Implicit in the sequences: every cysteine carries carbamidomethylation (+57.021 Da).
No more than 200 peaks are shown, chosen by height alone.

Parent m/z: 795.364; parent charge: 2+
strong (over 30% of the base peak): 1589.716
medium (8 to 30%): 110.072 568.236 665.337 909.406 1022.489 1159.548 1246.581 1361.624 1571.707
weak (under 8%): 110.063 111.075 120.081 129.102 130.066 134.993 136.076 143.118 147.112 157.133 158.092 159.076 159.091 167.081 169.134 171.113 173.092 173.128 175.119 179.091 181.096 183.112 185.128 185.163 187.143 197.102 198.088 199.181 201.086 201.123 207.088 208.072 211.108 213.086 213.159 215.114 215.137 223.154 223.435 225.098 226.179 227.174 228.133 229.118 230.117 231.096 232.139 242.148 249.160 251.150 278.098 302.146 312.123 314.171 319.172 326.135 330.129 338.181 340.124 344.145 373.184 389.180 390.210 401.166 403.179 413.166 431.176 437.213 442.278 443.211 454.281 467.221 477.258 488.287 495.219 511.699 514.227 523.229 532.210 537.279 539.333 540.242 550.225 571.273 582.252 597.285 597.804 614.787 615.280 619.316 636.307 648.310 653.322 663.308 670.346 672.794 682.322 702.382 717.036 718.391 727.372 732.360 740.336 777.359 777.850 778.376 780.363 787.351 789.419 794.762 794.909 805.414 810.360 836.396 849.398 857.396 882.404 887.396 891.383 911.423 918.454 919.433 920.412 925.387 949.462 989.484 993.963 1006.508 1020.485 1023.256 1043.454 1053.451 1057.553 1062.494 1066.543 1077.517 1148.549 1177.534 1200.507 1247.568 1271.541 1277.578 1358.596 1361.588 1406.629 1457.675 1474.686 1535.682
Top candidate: (+27.99)-SLDSHIEDQFASGR (65%) / S(+27.99)LDSHIEDQFASGR (25%)
The site of the modification is ambiguous.
Fragment assignments for the leading candidate:
- 175.119: y1 +R
- 232.139: y2 +G
- 319.172: y3 +S
- 390.210: y4 +A
- 537.279: y5 +F
- 665.337: y6 +Q
- 780.363: y7 +D
- 909.406: y8 +E
- 1022.489: y9 +I
- 1159.548: y10 +H
- 1246.581: y11 +S
- 1474.686: y13 +LD
- 229.118: b2 +(+27.99)-SL
- 344.145: b3 +D
- 431.176: b4 +S
- 568.236: b5 +H
- 810.360: b7 +IE
- 925.387: b8 +D
- 1053.451: b9 +Q
- 1200.507: b10 +F
- 1271.541: b11 +A
- 1358.596: b12 +S
- 158.092: y1-NH3
- 215.114: y2-NH3
- 302.146: y3-NH3
- 373.184: y4-NH3
- 648.310: y6-NH3
- 571.273: y10-H2O²⁺
- 614.787: y11-H2O²⁺
- 615.280: y11-NH3²⁺
- 672.794: y12-NH3²⁺
- 1457.675: y13-NH3
- 211.108: b2-H2O
- 326.135: b3-H2O
- 413.166: b4-H2O
- 550.225: b5-H2O
- 663.308: b6-H2O
- 201.123: a2
- 403.179: a4
- 540.242: a5
- 1589.716: p
- 159.076: internal-AS
- 197.102: internal-SH-CO
- 207.088: internal-SH-H2O
- 223.154: internal-HI-CO
- 225.098: internal-SH
- 251.150: internal-HI
- 338.181: internal-SHI
- 340.124: internal-DSH
- 467.221: internal-SHIE
- 495.219: internal-HIED
- 110.072: immonium H
- 120.081: immonium F
- 111.075: immonium H isotope

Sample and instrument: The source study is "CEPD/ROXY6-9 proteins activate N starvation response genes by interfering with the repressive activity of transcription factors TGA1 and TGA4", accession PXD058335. The biological material was derived from Arabidopsis thaliana. Experimental condition: strain: Col-0; material: root; treatment: biotin 150 µM, 1 h; extract: streptavidin pull-down of biotinylated proteins. Digestion protease: trypsin. Mass spectrometer: Q Exactive HF. Note that fragments of known charge are reported as if singly charged.